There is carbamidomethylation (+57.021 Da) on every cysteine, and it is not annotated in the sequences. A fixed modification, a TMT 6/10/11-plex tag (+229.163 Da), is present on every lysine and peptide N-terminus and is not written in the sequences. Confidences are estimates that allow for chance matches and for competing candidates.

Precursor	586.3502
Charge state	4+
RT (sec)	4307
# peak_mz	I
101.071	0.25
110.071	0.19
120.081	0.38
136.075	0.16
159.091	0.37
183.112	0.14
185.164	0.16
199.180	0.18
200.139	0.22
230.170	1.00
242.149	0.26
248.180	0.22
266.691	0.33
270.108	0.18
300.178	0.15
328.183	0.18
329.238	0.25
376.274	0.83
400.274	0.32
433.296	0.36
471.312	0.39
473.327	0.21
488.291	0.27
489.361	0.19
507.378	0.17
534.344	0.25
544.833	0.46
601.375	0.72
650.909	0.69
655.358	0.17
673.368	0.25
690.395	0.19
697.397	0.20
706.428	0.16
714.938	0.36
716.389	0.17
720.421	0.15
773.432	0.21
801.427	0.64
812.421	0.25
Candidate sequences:
- VAADSQLQVILITNDRK	0.99
Mods: only the fixed ones
Elemental formula: C97[13C]8H182N26[15N]2O31
Theoretical neutral mass: 2341.3735 Da
Precursor mass error: -0.8 ppm
Intensity explained: 62%
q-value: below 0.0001
Protein's organism: Mus musculus
Order not shown by the fragments: D4-S5, I12-D15
Fragment annotation: 376.274 = y(1), 266.691 = y(2)^2, 488.291 = y(6)^2, 544.833 = y(7)^2, 601.375 = y(8)^2, 650.909 = y(9)^2, 714.938 = y(10)^2, 329.238 = b(1), 400.274 = b(2), 471.312 = b(3), 673.368 = b(5), 801.427 = b(6), 706.428 = y(10)-17^2, 655.358 = b(5)-18, 773.432 = a(6), 242.149 = internal QL, 101.071 = imm. Q, 230.170 = cleaved tag

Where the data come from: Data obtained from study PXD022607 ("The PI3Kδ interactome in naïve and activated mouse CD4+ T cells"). Organism: Mus musculus. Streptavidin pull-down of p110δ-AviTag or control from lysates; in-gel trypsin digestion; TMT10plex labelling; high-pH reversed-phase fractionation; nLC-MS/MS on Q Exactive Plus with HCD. Sample conditions: material: CD4+ T cell blasts; extract: streptavidin affinity purification; mixed: p110δ-AviTag vs control pull-down, unstimulated vs TCR-stimulated. Protease: trypsin. The mass spectrometer used was Q Exactive Plus, with HCD as the fragmentation method.